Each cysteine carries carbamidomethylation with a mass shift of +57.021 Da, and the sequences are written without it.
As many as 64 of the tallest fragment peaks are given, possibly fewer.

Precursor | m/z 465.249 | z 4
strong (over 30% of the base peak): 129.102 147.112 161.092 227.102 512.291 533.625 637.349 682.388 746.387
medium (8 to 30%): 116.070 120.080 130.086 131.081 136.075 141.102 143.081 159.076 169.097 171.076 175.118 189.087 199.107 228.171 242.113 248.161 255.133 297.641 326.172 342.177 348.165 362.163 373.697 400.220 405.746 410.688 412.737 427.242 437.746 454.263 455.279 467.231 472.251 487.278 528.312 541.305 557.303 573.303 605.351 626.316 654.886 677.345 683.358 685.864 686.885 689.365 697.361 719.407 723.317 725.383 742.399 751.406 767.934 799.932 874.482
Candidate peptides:
#1 TSAPEVKGDVKGPQM(+15.99)AVK	near certain
Elemental formula: C79H136N22O27S
Theoretical neutral mass: 1856.9666 Da
Intensity explained: 75%
Protein match: AHNAK nucleoprotein (Ahnak, E9Q616)
Protein positions: 526-543
Organism: Mus musculus
Neutral mass: 1856.967 Da
Order taken from the database: T1-S2, G8-D9, P13-V17
Assigned peaks: 129.102 y1-18; 130.086 y1-17; 131.081 SA-28 internal; 141.102 AP-28 internal; 147.112 y1; 159.076 SA internal; 161.092 a2; 169.097 AP internal; 171.076 b2-18; 189.087 b2; 199.107 PE-28 internal; 227.102 PE internal; 228.171 y2-18; 242.113 b3-18; 326.172 PEV internal; 373.697 y7^2; 400.220 VKGD internal; 405.746 y8-64^2; 437.746 y8^2; 454.263 PEVK internal; 455.279 y9-64^2; 487.278 y9^2; 528.312 y5-64; 533.625 y15^3; 541.305 y11-64^2; 557.303 y16^3; 573.303 y11^2; 605.351 y12-64^2; 626.316 PEVKGD internal; 637.349 y12^2; 654.886 y13-64^2; 682.388 y7-64; 686.885 y13^2; 689.365 y6; 719.407 y14-64^2; 742.399 y14-18^2; 746.387 y7; 751.406 y14^2; 767.934 y15-64^2; 799.932 y15^2; 874.482 y8

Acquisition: The sample under study is from Mus musculus. Conditions of this sample: material: keratinocytes; genotype: Cre-inducible TurboID-MAP3K1 transgenic. Enzyme used for proteolysis: trypsin. MS2 spectra: HCD, acquired on Orbitrap Eclipse.